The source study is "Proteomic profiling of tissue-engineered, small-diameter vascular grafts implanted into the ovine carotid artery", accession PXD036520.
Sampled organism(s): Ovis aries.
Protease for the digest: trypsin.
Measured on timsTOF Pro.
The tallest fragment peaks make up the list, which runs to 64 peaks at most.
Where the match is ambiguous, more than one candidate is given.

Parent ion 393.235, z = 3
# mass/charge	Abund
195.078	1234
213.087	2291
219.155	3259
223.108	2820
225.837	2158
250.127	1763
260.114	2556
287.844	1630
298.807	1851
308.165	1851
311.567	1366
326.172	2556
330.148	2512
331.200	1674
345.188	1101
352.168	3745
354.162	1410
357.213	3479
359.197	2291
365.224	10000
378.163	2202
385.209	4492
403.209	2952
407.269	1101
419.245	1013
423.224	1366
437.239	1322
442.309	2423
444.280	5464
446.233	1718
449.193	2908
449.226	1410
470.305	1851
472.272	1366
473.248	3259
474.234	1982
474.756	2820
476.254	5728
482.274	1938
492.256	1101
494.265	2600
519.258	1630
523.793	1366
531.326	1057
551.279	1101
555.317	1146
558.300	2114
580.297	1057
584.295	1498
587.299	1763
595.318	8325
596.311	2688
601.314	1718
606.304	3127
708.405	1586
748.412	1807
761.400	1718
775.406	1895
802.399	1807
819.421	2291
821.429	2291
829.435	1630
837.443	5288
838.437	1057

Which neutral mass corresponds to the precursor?
The neutral mass is 1176.683 Da, from (m/z − 1.00728) × 3.

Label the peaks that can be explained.
m/z 365.224: y3 +FAK
m/z 494.265: y4 +E
m/z 595.318: y5 +T
m/z 708.405: y6 +L
m/z 837.443: y7 +E
m/z 470.305: b4
m/z 476.254: y4-H2O
m/z 472.272: b8-NH3^2
m/z 442.309: a4

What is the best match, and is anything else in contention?
1. LVKELTEFAK, 99%

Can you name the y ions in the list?
y3, y4, y5, y6 and y7.

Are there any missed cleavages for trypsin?
1: after K3.